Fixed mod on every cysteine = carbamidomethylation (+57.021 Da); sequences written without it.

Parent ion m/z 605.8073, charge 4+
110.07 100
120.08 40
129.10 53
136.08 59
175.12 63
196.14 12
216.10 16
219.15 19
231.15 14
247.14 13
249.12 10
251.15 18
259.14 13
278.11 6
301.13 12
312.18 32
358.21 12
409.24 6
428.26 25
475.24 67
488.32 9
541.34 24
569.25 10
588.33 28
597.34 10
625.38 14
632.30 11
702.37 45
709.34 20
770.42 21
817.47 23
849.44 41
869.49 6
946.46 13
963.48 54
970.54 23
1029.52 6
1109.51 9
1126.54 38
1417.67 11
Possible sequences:
- KFVLHTNYPGHYNFNIYHR, probability 99%
Molecular formula: C115H158N32O27
Calculated mass: 2419.1974 Da
Share of listed intensity explained: 77%
Cleavages seen: 12 of 18
Protein match: Phagosome assembly factor 1 (PHAF1, Q9BSU1)
Location: 306-324
Stretches of unproven order: K1-L4, T6-Y8, P9-G10
What each peak is: 175.12: y1, 312.18: y2, 475.24: y3, 588.33: y4, 702.37: y5, 849.44: y6, 963.48: y7, 1126.54: y8, 632.30: y9(2+), 1417.67: y11, 709.34: y11(2+), 488.32: b4, 625.38: b5, 946.46: y7-17, 1109.51: y8-17, 259.14: b2-17, 358.21: b3-17, 216.10: int. TN, 219.15: int. FV-28, 247.14: int. FV, 251.15: int. LH, 278.11: int. NY, 301.13: int. HY, 569.25: int. PGHYN, 110.07: H immonium, 120.08: F immonium, 136.08: Y immonium

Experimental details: Source species: Homo sapiens. Digestion was done with trypsin. Fragmentation | HCD.